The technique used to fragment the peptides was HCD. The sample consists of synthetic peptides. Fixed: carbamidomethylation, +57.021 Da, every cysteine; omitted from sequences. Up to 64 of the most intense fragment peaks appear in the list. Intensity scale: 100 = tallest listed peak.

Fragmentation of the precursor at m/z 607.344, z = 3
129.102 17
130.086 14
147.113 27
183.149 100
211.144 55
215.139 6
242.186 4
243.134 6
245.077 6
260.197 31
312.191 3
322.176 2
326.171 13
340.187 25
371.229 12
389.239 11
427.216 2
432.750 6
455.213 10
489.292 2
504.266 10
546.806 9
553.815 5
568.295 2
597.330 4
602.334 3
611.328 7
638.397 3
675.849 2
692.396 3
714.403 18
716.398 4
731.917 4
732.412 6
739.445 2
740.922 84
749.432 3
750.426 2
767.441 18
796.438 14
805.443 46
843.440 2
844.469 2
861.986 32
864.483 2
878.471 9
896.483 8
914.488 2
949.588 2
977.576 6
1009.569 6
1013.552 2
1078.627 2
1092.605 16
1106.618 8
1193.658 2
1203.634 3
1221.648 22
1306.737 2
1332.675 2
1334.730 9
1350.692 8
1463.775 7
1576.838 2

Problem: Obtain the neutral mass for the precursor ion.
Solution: By the relation M = (m/z − 1.00728) × 3, M is 1819.010 Da.

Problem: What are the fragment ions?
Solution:
- 147.11: y1
- 260.20: y2
- 389.24: y3
- 504.27: y4
- 714.40: y6
- 843.44: y7
- 914.49: y8
- 1013.55: y9
- 692.40: y12²⁺
- 740.92: y13²⁺
- 805.44: y14²⁺
- 861.99: y15²⁺
- 211.14: b2
- 340.19: b3
- 977.58: b9
- 489.29: b9²⁺
- 1106.62: b10
- 553.82: b10²⁺
- 716.40: b13²⁺
- 129.10: y1-H2O
- 130.09: y1-NH3
- 242.19: y2-H2O
- 371.23: y3-H2O
- 731.92: y13-H2O²⁺
- 732.41: y13-NH3²⁺
- 796.44: y14-H2O²⁺
- 322.18: b3-H2O
- 183.15: a2
- 312.19: a3
- 949.59: a9
- 1078.63: a10
- 215.14: internal-TL
- 243.13: internal-LE
- 245.08: internal-DE
- 326.17: internal-PID
- 455.21: internal-EPID
- 568.30: internal-PIDEL
- 638.40: internal-PTLRVA

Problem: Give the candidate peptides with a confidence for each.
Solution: PLEPTLRVAEPIDELK
Posterior probability: 0.99

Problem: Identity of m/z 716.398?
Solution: m/z 716.398 is b13²⁺: the first 13 residues (PLEPTLRVAEPID), charge 2+.

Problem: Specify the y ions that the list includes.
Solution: y1, y2, y3, y4, y6, y7, y8, y9, y12, y13, y14 and y15.

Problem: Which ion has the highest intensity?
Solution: Ion a2 is the peak at m/z 183.149: the first 2 residues (PL), charge 1+, minus CO.

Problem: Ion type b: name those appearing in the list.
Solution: b2, b3, b9, b10 and b13.